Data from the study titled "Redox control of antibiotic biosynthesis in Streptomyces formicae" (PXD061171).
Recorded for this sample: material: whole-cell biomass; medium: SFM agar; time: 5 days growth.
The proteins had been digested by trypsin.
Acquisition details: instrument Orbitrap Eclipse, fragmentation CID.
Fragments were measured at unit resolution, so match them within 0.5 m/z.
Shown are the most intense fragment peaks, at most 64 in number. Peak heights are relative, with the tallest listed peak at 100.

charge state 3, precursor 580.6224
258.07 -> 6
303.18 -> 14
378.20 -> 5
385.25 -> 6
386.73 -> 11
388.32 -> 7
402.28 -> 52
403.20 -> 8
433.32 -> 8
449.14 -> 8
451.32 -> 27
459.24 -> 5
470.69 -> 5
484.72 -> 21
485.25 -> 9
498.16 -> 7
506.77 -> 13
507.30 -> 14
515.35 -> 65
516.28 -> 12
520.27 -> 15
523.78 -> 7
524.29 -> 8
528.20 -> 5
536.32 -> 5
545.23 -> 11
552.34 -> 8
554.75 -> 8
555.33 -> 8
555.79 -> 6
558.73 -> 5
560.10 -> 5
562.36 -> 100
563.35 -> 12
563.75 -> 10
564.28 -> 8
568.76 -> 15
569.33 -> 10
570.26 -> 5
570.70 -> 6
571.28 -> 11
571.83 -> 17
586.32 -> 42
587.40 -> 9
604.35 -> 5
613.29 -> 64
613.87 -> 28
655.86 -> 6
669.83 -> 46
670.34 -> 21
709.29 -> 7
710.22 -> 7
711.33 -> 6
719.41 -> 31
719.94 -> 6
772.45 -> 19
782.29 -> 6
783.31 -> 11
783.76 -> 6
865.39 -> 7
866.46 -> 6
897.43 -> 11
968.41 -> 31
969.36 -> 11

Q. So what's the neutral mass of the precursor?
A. The calculation (m/z − 1.00728) × 3 returns 1738.845 Da.

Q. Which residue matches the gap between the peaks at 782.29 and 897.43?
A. The match is aspartate (D): gap 115.14, residue mass 115.03.

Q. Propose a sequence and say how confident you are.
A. {"DLHDMVADAWALVQR": "confident"}

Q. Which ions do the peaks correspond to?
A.
303.18: y2
385.25: y3-17
386.73: y6^2+
402.28: y3
403.20: y3 13C
449.14: b8^2+
484.72: b9^2+
515.35: y4
516.28: y4 13C
568.76: b10-18^2+
586.32: y5
587.40: y5 13C
604.35: b11-18^2+
613.29: b11^2+
669.83: b12^2+
719.41: b13^2+
772.45: y6
782.29: b7
783.31: b14^2+
897.43: b8
968.41: b9
969.36: b9 13C

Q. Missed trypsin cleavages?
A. Missed cleavages: none.

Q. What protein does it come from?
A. UDP-glucose 4-epimerase (KY5_0697c, A0A291Q2J6), residues 302 to 316.

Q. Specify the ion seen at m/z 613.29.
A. m/z 613.29 corresponds to b11^2+, i.e. the first 11 residues (DLHDMVADAWA), charge 2+.